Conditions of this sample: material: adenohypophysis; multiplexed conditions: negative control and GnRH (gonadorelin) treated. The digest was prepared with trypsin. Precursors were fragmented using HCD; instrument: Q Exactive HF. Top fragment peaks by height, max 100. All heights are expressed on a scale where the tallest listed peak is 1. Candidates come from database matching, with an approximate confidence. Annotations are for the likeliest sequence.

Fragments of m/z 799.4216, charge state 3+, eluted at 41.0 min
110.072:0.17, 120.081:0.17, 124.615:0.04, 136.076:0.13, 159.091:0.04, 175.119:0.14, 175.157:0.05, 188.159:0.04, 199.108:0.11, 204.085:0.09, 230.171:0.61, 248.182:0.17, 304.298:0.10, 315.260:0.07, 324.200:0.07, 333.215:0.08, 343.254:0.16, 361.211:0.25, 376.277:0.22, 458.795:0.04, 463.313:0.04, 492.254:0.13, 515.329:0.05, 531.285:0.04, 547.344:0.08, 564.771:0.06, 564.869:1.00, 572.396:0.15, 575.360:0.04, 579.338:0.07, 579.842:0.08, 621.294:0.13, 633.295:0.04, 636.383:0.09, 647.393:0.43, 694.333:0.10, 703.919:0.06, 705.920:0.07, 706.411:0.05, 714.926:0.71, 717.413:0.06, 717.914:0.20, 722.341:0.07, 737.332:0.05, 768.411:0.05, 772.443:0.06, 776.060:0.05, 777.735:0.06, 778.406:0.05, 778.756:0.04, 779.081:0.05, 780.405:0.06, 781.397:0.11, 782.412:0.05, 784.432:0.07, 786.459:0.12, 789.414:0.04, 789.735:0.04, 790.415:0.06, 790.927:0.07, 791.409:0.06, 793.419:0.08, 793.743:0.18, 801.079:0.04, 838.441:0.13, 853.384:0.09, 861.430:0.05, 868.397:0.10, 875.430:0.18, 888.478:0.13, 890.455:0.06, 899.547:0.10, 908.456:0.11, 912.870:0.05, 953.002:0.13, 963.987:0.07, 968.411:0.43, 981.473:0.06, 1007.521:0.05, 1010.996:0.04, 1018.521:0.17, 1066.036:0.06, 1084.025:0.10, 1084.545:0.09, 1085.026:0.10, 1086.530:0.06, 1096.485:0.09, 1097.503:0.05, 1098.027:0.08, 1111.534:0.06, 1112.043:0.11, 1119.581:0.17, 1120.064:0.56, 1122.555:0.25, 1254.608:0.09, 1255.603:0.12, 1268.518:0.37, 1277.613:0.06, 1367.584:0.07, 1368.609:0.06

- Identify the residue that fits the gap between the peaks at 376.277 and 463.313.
  Taking the difference yields 87.036, in agreement with serine (S), residue mass 87.032.

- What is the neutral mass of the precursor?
  Neutral mass = 3 × (m/z − 1.00728) = 2395.243 Da.

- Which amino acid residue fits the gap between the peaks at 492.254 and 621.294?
  The separation is 129.040, consistent with glutamate (E) at residue mass 129.043.

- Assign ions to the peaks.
  y1 +K[+229.1629] = 376.28, y2 +S = 463.31, y4 +PS = 647.39, y4^2+ = 324.20, y6^2+ +IR = 458.80, y7^2+ +I = 515.33, y8^2+ +V = 564.87, y11^2+ +QGD = 714.93, y12^2+ +D = 772.44, y14^2+ +TM = 888.48, y15^2+ +E = 953.00, y16^2+ +M = 1018.52, b1 +[+229.1629]-M = 361.21, b2 +M = 492.25, b3 +E = 621.29, b4 +T = 722.34, b5 +M = 853.38, b6 +D = 968.41, b9 +QGD = 1268.52, b10 +V = 1367.58, b13^2+ +IIR = 875.43, b16^2+ +PSS = 1011.00, y5-NH3 = 786.46, y6-NH3 = 899.55, y11-H2O^2+ = 705.92, y11-NH3^2+ = 706.41, a1 = 333.22, prec-H2O^3+ = 793.42, prec-NH3^3+ = 793.74, tag ion = 230.17

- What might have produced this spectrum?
  1. [+229.1629]-MMETMDQGDVIIRPSSK[+229.1629] [confident, 99%]

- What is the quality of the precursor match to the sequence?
  The error is +4.8 ppm, given a calculated m/z of 799.4178.

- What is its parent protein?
  SPT6 homolog, histone chaperone and transcription elongation factor (Supt6h, F1LR36), residues 1346 to 1362; it is shared, with other genes numbering 1.

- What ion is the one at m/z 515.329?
  m/z 515.329 corresponds to y7^2+, i.e. the last 7 residues (IIRPSSK), charge 2+.

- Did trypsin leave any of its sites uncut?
  None present.